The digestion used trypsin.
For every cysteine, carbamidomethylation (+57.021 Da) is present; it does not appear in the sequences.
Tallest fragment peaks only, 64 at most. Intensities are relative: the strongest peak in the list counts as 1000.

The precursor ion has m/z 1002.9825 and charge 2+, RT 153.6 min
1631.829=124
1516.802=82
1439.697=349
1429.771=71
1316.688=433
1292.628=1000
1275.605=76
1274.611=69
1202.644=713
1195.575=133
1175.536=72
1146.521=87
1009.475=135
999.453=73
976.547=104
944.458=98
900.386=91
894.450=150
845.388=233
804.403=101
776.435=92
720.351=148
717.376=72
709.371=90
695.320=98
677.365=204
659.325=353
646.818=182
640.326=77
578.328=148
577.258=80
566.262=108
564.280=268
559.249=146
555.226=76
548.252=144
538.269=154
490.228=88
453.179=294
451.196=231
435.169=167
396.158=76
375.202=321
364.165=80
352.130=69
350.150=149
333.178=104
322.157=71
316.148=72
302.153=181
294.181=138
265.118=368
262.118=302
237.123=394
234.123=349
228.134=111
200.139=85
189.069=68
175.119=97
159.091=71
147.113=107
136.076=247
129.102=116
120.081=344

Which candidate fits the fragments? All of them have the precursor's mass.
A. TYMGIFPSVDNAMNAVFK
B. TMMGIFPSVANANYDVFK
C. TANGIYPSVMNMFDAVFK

Final answer: A, TYMGIFPSVDNAMNAVFK. b and y ions matched in the spectrum: 15 for A, 2 for B and 3 for C.

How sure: 0.99
Peak assignments:
147.113,y1
294.181,y2
578.328,y5
709.371,y6
894.450,y8
1009.475,y9
1195.575,y11
1292.628,y12
646.818,y12^2
1439.697,y13
720.351,y13^2
265.118,b2
396.158,b3
453.179,b4
566.262,b5
129.102,y1-H2O
1274.611,y12-H2O
1275.605,y12-NH3
435.169,b4-H2O
548.252,b5-H2O
695.320,b6-H2O
237.123,a2
538.269,a5
189.069,internal-MG
302.153,internal-MGI
352.130,internal-YMG
120.081,imm F
136.076,imm Y